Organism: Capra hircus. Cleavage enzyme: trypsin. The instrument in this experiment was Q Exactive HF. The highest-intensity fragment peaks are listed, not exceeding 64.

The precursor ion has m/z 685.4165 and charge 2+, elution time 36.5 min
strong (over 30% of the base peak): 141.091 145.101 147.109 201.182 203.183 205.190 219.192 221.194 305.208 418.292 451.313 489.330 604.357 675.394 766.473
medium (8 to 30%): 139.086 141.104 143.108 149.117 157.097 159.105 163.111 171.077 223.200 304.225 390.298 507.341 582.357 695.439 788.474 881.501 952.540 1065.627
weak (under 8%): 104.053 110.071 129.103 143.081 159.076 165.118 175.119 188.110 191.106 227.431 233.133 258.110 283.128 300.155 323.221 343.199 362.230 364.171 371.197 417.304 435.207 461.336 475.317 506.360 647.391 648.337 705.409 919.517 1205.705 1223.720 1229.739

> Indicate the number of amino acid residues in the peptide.
A total of 7 residues.

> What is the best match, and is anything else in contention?
1. (+304.21)-IAN(+0.98)AIMK(+304.21) [99%]

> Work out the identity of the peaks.
104.053 immonium M | 300.155 internal N(+0.98)AI | 305.208 cleaved tag | 390.298 a_1 | 418.292 b_1 | 451.313 y_1 | 461.336 a_2 | 489.330 b_2 | 582.357 y_2 | 604.357 b_3 | 675.394 b_4 | 695.439 y_3 | 766.473 y_4 | 788.474 b_5 | 881.501 y_5 | 919.517 b_6 | 952.540 y_6

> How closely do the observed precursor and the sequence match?
The error is -5.5 ppm relative to the theoretical m/z of 685.4203.